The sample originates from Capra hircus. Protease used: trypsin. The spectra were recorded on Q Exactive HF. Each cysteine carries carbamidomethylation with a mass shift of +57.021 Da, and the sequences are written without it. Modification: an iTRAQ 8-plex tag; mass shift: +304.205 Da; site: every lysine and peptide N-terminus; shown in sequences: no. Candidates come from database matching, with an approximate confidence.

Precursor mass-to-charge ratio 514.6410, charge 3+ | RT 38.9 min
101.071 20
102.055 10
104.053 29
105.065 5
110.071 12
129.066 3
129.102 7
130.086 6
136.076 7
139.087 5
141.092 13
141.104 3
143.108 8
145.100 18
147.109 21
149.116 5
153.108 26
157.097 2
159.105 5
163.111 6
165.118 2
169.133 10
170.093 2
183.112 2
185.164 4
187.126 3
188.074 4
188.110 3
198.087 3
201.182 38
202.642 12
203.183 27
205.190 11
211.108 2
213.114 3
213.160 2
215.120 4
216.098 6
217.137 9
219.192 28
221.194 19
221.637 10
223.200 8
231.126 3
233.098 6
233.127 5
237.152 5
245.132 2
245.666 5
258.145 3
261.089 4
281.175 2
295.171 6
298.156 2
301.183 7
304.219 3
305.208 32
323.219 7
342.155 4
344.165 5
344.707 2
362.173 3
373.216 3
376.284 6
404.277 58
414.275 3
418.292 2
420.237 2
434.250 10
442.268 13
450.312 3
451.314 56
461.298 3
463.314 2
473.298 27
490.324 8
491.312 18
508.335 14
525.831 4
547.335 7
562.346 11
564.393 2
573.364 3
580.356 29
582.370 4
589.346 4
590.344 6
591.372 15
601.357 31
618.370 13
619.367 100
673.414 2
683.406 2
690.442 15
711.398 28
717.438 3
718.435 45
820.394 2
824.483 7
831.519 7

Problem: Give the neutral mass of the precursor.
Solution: First m/z − 1.00728, then × 3: 1540.901 Da.

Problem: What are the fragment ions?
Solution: 451.314 (y1), 580.356 (y2), 711.398 (y3), 824.483 (y4), 404.277 (b1), 491.312 (b2), 619.367 (b3), 718.435 (b4), 831.519 (b5), 562.346 (y2-H2O), 473.298 (b2-H2O), 601.357 (b3-H2O), 376.284 (a1), 463.314 (a2), 591.372 (a3), 690.442 (a4), 185.164 (internal VI-CO), 198.087 (internal SQ-H2O), 213.160 (internal VI), 216.098 (internal SQ), 217.137 (internal IM-CO), 245.132 (internal IM), 261.089 (internal ME), 101.071 (imm. Q), 102.055 (imm. E), 104.053 (imm. M), 305.208 (intact tag)

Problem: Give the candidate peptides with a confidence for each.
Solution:
- VSQVIMEK [99%]